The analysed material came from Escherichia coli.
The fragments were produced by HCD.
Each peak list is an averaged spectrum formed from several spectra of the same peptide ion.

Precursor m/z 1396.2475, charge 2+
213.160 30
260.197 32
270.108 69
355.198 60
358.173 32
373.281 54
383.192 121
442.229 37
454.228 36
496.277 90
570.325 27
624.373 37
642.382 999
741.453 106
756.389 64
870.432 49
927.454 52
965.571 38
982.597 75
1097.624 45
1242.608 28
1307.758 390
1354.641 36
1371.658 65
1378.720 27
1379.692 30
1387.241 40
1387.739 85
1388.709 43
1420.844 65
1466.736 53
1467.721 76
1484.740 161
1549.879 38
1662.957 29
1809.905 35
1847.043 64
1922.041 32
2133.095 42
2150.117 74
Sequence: VINDKGENGW(ox)LEIPIDQLVPGDIIK
Confidence: almost certain, 99%
Mods: oxidation on W10; Molecular formula: C126H203N31O40; Theoretical neutral mass: 2790.4804 Da; Matched intensity: 93%; Cleavages seen: 16 of 24; Protein's organism: Escherichia coli
Interpreted peaks: {"y_2": 260.197, "y_3": 373.281, "y_6": 642.382, "y_7": 741.453, "y_9": 982.597, "y_10": 1097.624, "y_12": 1307.758, "y_13": 1420.844, "y_14": 1549.879, "y_15": 1662.957, "b_2": 213.160, "b_4": 442.229, "b_5": 570.325, "b_7": 756.389, "b_8": 870.432, "b_9": 927.454, "b_11": 1242.608, "b_12": 1371.658, "b_13": 1484.740, "b_16": 1809.905, "b_19": 2150.117, "y_6-H2O": 624.373, "y_9-NH3": 965.571, "y_16-H2O": 1847.043, "b_13-H2O": 1466.736, "b_13-NH3": 1467.721, "b_19-NH3": 2133.095, "p-H2O++": 1387.241, "p-NH3++": 1387.739, "int(PGD)": 270.108, "int(NDK)": 358.173, "int(PGDI)": 383.192, "int(PIDQ)": 454.228, "int(PGDII)": 496.277}